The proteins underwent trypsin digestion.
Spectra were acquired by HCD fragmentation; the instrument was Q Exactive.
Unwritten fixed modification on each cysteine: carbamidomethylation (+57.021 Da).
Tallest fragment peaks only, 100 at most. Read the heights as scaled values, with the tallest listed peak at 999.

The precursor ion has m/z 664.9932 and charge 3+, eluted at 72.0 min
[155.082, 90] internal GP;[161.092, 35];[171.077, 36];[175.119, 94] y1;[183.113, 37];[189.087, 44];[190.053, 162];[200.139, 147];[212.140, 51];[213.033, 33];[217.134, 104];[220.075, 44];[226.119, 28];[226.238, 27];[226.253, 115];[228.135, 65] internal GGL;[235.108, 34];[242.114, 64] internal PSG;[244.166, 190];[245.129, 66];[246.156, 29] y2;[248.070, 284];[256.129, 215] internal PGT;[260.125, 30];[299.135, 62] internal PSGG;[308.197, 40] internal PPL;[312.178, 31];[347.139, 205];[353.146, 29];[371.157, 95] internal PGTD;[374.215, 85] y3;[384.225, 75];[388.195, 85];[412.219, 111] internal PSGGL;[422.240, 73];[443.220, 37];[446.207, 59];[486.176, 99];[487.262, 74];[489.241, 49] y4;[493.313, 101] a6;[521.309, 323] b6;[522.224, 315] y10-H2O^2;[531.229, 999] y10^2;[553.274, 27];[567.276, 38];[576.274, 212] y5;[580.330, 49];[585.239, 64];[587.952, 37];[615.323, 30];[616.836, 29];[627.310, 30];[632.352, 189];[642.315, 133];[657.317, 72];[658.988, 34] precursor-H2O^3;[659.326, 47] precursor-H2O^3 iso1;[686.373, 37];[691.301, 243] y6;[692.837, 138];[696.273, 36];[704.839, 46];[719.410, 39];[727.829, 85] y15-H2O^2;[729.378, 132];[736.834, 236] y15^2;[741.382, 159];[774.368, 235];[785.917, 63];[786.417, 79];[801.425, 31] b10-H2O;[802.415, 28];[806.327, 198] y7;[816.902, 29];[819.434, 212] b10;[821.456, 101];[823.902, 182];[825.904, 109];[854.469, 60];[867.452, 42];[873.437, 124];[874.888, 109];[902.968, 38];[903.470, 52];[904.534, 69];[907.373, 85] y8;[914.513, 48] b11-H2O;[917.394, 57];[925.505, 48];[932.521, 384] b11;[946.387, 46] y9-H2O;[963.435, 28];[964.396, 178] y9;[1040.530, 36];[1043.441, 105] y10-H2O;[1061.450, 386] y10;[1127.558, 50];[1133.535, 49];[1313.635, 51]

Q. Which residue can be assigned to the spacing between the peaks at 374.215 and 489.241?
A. The gap comes to 115.026. The residue that fits is aspartate (D), residue mass 115.027.

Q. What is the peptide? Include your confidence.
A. VGGPPLPSGGLPGTDN[Deamidated]SDQAR - 0.99

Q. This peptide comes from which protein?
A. Oxygen-evolving enhancer protein 3-2, chloroplastic (PSBQ2, Q41932), residues 89 to 109 (not unique: other genes encoding it, 1).

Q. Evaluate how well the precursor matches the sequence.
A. The expected m/z is 664.9922, making the error +1.5 ppm.